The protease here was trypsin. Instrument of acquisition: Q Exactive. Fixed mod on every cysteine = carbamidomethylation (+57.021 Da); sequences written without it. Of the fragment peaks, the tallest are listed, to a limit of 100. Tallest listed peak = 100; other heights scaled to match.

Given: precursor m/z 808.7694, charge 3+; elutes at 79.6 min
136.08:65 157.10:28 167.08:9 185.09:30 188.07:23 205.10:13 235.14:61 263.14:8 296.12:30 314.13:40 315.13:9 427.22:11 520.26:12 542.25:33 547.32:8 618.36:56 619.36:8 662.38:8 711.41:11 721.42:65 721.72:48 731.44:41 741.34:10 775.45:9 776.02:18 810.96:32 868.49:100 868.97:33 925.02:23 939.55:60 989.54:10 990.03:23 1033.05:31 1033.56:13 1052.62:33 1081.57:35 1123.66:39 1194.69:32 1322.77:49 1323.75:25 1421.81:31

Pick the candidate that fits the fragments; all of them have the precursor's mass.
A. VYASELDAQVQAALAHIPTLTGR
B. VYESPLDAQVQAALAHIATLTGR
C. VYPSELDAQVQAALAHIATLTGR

The peptide is VYPSELDAQVQAALAHIATLTGR (C).

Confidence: 99%
Fragment assignments: 868.49 [y8], 136.08 [immonium Y], 235.14 [a2], 939.55 [y9], 618.36 [y6], 1322.77 [y13], 731.44 [y7], 314.13 [internal PSE], 1123.66 [y11], 1081.57 [y21²⁺], 1052.62 [y10], 810.96 [y16²⁺], 1194.69 [y12], 1421.81 [y14], 1033.05 [y20²⁺], 185.09 [internal PS], 296.12 [internal PSE-H2O], 157.10 [internal PS-CO], 925.02 [y18²⁺], 990.03 [b19²⁺], 711.41 [y14²⁺], 989.54 [y19²⁺], 775.45 [y15²⁺], 167.08 [internal PS-H2O], 547.32 [y5], 263.14 [b2]